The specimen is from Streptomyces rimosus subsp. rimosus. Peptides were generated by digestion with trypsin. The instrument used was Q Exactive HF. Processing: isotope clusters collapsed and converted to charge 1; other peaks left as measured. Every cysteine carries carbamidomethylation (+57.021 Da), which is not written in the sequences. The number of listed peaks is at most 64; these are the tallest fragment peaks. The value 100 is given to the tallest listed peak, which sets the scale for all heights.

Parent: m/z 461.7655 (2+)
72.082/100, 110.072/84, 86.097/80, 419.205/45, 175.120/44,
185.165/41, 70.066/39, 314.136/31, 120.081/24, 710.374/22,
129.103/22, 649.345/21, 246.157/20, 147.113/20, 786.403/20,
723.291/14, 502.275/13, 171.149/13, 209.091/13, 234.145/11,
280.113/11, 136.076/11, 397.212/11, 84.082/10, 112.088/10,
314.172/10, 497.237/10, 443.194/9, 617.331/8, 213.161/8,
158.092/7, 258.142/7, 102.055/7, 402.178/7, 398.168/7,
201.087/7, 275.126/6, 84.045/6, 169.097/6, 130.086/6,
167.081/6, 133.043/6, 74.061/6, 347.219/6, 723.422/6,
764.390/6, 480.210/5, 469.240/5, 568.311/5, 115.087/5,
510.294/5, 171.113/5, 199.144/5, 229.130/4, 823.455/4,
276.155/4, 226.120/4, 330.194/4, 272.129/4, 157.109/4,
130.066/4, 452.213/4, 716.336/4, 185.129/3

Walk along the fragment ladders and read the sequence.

The precursor has m/z 461.7655 and charge 2+, which gives a neutral mass of 921.516 Da.

Take water plus a proton (19.018) as the start and read the y series from the C-terminus:
y1 147.113: +128.095 = K
y2 234.145: +87.032 = S
y3 397.212: +163.067 = Y
y4 510.294: +113.082 = L/I
y6 710.374: +200.080 = tentatively A + E, order unknown
y7 823.455: +113.081 = L/I
Interval from the last y ion to the full peptide (MH+): 99.07 = V

So far the sequence reads VL[gap 200.080]LYSK, with masses in place of the unread parts. L is written for L/I.

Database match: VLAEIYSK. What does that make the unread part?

AE accounts for the 200.080 gap (calc. 200.080).
The whole peptide comes to 921.517 Da, against 921.516 measured.

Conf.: 0.99
Explained peaks: 72.08 -> imm(V), 84.05 -> imm(E-H2O), 84.08 -> imm(K-NH3), 86.10 -> imm(L/I), 102.06 -> imm(E), 129.10 -> y1-H2O, 130.09 -> y1-NH3, 136.08 -> imm(Y), 147.11 -> y1, 185.17 -> a2, 213.16 -> b2, 234.15 -> y2, 314.17 -> int(LAE), 397.21 -> y3, 510.29 -> y4, 710.37 -> y6, 823.46 -> y7